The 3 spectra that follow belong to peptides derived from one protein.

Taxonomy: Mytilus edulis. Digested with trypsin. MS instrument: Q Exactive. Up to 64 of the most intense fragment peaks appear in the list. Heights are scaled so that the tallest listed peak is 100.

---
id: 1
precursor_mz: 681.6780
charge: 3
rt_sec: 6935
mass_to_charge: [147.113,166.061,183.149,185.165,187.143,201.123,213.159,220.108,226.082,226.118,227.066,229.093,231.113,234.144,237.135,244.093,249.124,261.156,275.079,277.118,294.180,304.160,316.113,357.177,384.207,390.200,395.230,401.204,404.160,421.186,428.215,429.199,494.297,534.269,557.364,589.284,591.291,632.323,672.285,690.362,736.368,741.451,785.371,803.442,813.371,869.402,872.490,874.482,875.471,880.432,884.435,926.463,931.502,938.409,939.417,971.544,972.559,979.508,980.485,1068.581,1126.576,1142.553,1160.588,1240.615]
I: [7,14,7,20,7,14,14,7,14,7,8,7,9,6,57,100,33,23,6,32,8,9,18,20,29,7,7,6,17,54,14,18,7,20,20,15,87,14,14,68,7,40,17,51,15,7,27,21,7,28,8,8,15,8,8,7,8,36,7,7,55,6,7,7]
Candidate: DQIAEDLVNNGAIVGIC[Carbamidomethyl]NK
How sure: high, 99%
Identified fragments:
* 147.113 = y1
* 185.165 = int(LV-28)
* 213.159 = int(LV)
* 226.082 = b2-18
* 227.066 = b2-17
* 229.093 = int(NN)
* 244.093 = b2
* 261.156 = y2
* 275.079 = int(C[Carbamidomethyl]N)
* 316.113 = int(AED)
* 357.177 = b3
* 404.160 = y3-17
* 421.186 = y3
* 428.215 = b4
* 429.199 = int(IAED)
* 534.269 = y4
* 591.291 = y5
* 672.285 = b6
* 690.362 = y6
* 785.371 = b7
* 803.442 = y7
* 874.482 = y8
* 884.435 = b8
* 931.502 = y9
* 1142.553 = y11-17

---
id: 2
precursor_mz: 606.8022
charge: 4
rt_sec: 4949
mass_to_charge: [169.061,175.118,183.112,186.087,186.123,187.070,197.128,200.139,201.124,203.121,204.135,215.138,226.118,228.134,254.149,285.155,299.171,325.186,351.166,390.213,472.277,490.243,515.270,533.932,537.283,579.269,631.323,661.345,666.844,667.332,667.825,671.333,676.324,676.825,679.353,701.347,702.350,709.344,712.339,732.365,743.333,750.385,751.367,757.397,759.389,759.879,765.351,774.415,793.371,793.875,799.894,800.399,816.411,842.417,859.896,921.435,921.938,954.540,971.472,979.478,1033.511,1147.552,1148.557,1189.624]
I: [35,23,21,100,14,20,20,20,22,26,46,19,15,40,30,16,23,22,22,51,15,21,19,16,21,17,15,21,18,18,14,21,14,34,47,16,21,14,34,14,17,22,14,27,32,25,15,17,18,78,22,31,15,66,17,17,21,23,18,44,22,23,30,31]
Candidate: ANINAVNEHGNTPLHYAAFWGK
How sure: high, 99%
Identified fragments:
* 169.061 = b2-17
* 186.087 = b2
* 186.123 = y2-18
* 204.135 = y2
* 285.155 = int(NAV)
* 299.171 = b3
* 390.213 = y3
* 490.243 = y8(2+)
* 537.283 = y4
* 671.333 = y18(3+)
* 679.353 = y6
* 709.344 = y19(3+)
* 799.894 = y14(2+)
* 800.399 = y14(2+) 13C
* 842.417 = y7
* 921.435 = y16(2+)
* 921.938 = y16(2+) 13C
* 979.478 = y8
* 1189.624 = y10

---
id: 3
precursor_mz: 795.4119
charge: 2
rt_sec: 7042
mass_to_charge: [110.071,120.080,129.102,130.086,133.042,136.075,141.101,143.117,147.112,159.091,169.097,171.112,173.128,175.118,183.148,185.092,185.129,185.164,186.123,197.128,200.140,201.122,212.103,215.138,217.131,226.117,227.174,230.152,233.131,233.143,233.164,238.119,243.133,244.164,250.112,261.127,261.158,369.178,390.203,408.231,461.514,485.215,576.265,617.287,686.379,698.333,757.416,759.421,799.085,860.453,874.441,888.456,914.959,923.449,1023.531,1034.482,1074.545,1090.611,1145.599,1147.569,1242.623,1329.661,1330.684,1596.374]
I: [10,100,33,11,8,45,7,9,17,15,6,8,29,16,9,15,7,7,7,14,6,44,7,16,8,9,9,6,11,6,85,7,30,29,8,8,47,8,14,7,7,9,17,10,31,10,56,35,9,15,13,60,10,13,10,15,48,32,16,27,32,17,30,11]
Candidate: LFSPAWMAPEALTR
How sure: high, 99%
Identified fragments:
* 120.080 = immonium F
* 141.101 = int(PA-28)
* 159.091 = immonium W
* 169.097 = int(PA)
* 175.118 = y1
* 185.092 = int(SP)
* 185.129 = int(AL)
* 197.128 = int(LT-18)
* 215.138 = int(LT)
* 233.164 = a2
* 261.158 = b2
* 369.178 = int(APEA)
* 686.379 = y6
* 757.416 = y7
* 888.456 = y8
* 1242.623 = y11
* 1329.661 = y12

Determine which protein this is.
ILK (MEDL_63016, A0A8S3V1Y2).

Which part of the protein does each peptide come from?
ANINAVNEHGNTPLHYAAFWGK (91-112), DQIAEDLVNNGAIVGICNK (113-131), LFSPAWMAPEALTR (347-360).

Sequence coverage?
Residue count: 55 covered of 417 total (13%).